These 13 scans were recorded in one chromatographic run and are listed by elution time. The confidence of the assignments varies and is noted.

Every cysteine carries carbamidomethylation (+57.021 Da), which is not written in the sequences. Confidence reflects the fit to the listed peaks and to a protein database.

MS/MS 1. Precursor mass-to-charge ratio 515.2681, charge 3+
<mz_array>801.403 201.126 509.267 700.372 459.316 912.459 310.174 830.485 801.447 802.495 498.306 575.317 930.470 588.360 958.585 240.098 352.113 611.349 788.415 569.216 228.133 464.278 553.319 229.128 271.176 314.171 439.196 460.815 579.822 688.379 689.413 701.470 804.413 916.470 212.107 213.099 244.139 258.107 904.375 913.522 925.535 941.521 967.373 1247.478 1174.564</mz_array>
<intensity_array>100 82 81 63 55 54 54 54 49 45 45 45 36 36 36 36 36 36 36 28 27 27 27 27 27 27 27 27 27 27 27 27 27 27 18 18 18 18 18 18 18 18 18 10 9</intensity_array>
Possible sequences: no peptide assigned
Measured neutral mass: 1542.782 Da

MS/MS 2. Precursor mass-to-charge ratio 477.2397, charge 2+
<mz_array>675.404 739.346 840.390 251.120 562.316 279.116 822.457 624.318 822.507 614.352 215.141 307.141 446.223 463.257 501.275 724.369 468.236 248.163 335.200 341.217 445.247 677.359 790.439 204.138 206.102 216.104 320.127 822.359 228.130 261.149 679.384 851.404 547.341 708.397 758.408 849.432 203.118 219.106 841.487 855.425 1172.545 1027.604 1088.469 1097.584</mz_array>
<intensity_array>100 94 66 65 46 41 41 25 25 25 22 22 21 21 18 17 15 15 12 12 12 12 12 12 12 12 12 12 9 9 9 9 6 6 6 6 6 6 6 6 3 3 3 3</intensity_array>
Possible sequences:
* LTDFGLCK [0.65]
Measured neutral mass: 952.465 Da
Marked peaks:
y2 307.14
y5 624.32
y6 739.35
y7 840.39
b2 215.14
prec-H2O²⁺ 468.24
int. DFG 320.13

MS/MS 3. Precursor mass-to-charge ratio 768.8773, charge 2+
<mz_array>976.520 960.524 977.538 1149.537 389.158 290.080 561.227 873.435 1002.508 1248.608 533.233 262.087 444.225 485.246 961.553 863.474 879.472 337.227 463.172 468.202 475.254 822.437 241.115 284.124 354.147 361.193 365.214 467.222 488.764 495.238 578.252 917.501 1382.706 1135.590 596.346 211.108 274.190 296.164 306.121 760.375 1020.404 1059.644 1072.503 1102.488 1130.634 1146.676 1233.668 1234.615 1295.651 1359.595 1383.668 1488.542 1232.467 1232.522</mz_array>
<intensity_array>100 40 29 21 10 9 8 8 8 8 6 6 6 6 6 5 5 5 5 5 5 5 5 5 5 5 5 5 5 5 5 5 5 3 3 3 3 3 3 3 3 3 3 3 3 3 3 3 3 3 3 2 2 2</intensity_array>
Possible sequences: none found
Measured neutral mass: 1535.740 Da

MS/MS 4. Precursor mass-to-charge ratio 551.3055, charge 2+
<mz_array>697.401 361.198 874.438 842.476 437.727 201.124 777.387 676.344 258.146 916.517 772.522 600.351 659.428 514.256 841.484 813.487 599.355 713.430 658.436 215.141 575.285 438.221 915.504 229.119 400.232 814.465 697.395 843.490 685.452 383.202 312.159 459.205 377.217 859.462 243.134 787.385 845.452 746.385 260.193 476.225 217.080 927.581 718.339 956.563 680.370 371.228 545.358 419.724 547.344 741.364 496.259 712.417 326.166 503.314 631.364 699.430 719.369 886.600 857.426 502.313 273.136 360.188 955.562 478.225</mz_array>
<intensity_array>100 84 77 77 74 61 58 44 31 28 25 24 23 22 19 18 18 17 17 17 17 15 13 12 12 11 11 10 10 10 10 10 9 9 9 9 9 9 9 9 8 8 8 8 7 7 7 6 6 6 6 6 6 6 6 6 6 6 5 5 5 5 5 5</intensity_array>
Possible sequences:
* SVAFPSLPAGR [0.85]
Bond coverage: 5 of 10 | Measured neutral mass: 1100.596 Da
Marked peaks:
y4 400.23
y6 600.35
y7 697.40
y9 915.50
b3 258.15
y4-NH3 383.20
y7-NH3 680.37

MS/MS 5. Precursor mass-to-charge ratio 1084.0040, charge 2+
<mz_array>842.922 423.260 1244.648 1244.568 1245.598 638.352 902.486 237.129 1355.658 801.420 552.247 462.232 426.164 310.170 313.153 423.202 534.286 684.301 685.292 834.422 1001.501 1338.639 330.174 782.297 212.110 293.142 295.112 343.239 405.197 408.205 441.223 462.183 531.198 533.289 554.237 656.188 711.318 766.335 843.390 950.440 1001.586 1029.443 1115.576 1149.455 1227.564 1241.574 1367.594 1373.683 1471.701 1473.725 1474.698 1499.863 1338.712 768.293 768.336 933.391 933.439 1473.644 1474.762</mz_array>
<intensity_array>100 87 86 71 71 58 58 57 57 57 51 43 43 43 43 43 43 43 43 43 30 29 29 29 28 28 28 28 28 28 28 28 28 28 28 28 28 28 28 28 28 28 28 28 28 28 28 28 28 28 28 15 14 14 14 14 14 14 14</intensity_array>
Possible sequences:
* GYFDPNTQENVTYSQLYK [0.90]
Bond coverage: 7 of 17 | Measured neutral mass: 2165.993 Da
Marked peaks:
y2 310.17
y3 423.26
y5 638.35
y6 801.42
y9 1115.58
y12 1473.73
y14²⁺ 842.92
y4-NH3 534.29
y11-NH3 1355.66
b10-NH3 1149.46
int. PNT 313.15
int. YFD 426.16
int. PNTQEN 684.30

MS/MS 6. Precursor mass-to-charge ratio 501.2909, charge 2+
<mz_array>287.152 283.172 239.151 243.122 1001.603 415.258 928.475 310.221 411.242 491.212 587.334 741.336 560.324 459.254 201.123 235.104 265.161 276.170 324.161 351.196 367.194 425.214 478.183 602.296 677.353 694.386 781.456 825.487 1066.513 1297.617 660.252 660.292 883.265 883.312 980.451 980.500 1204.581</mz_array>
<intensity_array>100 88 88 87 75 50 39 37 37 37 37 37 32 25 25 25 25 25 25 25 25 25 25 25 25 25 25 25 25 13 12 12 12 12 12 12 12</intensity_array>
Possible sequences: no reliable match
Measured neutral mass: 1000.567 Da

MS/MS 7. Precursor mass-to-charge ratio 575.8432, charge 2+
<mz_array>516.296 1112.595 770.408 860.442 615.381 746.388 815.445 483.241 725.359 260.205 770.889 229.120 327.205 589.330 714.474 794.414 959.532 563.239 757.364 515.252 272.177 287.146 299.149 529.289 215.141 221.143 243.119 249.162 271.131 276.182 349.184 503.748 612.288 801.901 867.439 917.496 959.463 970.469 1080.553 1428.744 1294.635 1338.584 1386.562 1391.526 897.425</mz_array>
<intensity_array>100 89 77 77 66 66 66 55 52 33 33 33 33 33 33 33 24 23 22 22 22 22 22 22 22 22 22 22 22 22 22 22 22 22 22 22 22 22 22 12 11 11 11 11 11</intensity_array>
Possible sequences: unidentified
Measured neutral mass: 1149.672 Da

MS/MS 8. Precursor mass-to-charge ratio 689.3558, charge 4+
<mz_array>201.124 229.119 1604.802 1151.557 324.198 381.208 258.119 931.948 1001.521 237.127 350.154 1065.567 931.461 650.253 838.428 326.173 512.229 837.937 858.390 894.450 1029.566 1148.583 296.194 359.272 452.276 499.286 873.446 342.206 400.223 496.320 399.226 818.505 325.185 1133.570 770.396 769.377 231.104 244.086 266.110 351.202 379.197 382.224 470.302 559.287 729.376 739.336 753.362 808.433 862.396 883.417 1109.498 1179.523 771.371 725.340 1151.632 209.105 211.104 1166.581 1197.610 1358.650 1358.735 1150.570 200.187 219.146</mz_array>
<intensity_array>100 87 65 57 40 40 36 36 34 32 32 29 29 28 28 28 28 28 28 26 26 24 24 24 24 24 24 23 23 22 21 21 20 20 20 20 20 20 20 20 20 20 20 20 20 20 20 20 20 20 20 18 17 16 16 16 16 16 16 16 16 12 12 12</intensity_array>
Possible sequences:
* EVLGVEGPIDAAFVCQDHHIAHVIK [0.85]
Bond coverage: 7 of 24 | Measured neutral mass: 2753.394 Da
Marked peaks:
y3 359.27
y4 496.32
y14²⁺ 837.94
y15²⁺ 873.45
b2 229.12
b3 342.21
b4 399.23
b2-H2O 211.10
b3-H2O 324.20
b4-H2O 381.21
b12-H2O 1133.57
a2 201.12
int. PID 326.17

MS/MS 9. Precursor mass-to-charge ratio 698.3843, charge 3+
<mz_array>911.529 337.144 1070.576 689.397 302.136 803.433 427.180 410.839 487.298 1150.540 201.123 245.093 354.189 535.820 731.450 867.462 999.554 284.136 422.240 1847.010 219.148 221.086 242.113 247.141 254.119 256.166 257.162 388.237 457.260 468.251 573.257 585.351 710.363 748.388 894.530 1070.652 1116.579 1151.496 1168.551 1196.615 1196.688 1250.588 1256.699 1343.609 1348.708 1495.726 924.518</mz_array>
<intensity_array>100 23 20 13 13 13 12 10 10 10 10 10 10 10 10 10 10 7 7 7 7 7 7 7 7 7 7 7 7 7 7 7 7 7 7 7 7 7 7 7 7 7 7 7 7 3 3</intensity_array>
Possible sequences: unknown
Measured neutral mass: 2092.131 Da

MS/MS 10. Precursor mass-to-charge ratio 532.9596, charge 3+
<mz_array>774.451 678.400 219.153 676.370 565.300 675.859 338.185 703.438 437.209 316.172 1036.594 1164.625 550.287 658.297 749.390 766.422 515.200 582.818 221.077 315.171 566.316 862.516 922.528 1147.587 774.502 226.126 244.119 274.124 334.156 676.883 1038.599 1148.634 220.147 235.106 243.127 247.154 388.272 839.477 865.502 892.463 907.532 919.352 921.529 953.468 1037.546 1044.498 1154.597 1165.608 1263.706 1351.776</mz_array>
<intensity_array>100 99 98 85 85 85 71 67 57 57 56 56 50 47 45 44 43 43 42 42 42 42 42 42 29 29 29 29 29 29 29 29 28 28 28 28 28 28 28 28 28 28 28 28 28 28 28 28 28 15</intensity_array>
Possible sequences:
* VFSVQDFASLDKIK [0.90]
Bond coverage: 6 of 13 | Measured neutral mass: 1595.857 Da
Marked peaks:
y6 703.44
y8 921.53
y10 1164.63
y10²⁺ 582.82
y11 1263.71
y12²⁺ 675.86
y13²⁺ 749.39
y10-NH3 1147.59
a2 219.15

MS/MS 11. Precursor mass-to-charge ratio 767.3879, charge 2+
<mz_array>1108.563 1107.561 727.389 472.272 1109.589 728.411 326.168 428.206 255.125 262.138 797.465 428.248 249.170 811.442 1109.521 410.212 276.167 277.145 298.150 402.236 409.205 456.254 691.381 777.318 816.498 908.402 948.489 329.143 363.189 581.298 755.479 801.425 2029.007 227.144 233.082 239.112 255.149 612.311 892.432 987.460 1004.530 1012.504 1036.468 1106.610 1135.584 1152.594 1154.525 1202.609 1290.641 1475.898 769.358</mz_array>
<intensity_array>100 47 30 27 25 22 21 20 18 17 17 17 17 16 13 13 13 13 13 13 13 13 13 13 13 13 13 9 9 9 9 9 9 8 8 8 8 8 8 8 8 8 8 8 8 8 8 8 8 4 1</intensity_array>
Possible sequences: unidentified
Measured neutral mass: 1532.761 Da

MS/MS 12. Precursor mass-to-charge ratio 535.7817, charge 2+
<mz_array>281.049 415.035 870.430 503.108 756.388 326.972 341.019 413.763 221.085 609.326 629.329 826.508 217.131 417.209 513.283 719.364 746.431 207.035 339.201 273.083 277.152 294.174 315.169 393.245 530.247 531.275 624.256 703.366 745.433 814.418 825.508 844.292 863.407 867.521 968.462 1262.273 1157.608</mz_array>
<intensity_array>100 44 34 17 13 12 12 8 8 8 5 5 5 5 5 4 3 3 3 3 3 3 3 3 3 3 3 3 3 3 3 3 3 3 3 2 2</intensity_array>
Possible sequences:
* SINFDSLFK [0.60]
Measured neutral mass: 1069.549 Da
Marked peaks:
y5 609.33
y6 756.39
y7 870.43
b3 315.17
y2-NH3 277.15

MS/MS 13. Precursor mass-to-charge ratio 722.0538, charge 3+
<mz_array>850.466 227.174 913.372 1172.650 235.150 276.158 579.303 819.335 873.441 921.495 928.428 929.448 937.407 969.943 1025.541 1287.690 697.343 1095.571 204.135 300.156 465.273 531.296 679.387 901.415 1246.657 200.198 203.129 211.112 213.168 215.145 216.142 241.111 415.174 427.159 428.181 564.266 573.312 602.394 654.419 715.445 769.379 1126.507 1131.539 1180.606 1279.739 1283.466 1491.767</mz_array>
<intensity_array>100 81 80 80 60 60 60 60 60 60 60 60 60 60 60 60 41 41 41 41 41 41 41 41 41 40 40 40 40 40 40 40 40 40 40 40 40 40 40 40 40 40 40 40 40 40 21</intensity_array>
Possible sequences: no reliable match
Measured neutral mass: 2163.140 Da

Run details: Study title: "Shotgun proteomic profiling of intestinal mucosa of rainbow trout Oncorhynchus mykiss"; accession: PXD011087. The sample derives from Oncorhynchus mykiss. The sample: material: posterior intestinal mucosa; treatment: mock exposure (sterile tryptic soya broth); time: 3 days post exposure; extract: FASP tryptic digest. Protease for the digest: trypsin. Acquired on TripleTOF 5600.